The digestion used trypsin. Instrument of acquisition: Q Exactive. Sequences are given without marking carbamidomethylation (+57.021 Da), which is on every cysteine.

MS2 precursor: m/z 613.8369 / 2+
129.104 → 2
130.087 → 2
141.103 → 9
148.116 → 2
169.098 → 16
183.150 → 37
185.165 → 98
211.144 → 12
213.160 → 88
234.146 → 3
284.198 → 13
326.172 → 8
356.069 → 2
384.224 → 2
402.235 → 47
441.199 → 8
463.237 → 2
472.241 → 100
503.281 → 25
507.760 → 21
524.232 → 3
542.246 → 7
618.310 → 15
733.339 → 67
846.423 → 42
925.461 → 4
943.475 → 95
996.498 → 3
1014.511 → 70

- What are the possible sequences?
  VIAPIDDTPASK
Assignment confidence: firm, 99%

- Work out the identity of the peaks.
  129.104: y1-H2O | 130.087: y1-NH3 | 141.103: int AP-CO | 169.098: int AP | 183.150: int PI-CO | 185.165: a2 | 211.144: int PI | 213.160: b2 | 234.146: y2 | 284.198: b3 | 326.172: int PID | 384.224: y4-H2O | 402.235: y4 | 441.199: int PIDD | 463.237: y9-H2O^2 | 472.241: y9^2 | 503.281: y5 | 507.760: y10^2 | 542.246: int PIDDT | 618.310: y6 | 733.339: y7 | 846.423: y8 | 925.461: y9-H2O | 943.475: y9 | 996.498: y10-H2O | 1014.511: y10